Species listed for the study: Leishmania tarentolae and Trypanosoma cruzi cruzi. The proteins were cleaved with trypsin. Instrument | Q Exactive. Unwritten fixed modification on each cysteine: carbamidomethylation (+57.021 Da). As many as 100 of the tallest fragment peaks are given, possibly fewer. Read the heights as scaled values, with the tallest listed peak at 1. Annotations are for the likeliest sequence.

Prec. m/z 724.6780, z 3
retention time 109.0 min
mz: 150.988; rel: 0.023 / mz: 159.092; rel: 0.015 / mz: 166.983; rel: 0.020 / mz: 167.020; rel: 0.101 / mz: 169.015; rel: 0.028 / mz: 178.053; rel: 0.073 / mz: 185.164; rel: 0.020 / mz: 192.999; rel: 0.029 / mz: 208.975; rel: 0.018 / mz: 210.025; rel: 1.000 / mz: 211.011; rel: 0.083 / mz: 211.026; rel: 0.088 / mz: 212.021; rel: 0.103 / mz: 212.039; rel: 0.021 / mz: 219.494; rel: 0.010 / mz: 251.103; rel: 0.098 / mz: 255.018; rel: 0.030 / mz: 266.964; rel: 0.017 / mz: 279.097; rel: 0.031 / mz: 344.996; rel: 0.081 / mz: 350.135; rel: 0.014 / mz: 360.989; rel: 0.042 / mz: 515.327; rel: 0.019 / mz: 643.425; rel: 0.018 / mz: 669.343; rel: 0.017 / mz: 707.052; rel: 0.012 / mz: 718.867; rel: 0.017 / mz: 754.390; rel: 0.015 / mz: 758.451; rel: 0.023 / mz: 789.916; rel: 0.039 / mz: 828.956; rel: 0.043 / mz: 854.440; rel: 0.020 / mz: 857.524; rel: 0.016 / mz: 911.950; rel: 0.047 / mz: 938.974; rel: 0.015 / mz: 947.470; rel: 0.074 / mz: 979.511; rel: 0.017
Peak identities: {"515.327": "y4", "643.425": "y5", "758.451": "y6", "857.524": "y7", "669.343": "y12^2+", "718.867": "y13^2+", "754.390": "y14^2+", "789.916": "y15^2+", "854.440": "y16^2+", "911.950": "y17^2+", "947.470": "y18^2+", "279.097": "b2", "350.135": "b3", "251.103": "a2"}
Suggested sequence: DYADEAAVASDNAVDKVQLR, carrying a sodium ion in place of a proton (+21.982 Da) at an undetermined site
Conf.: strong, 90%
Measured neutral mass: 2171.012 Da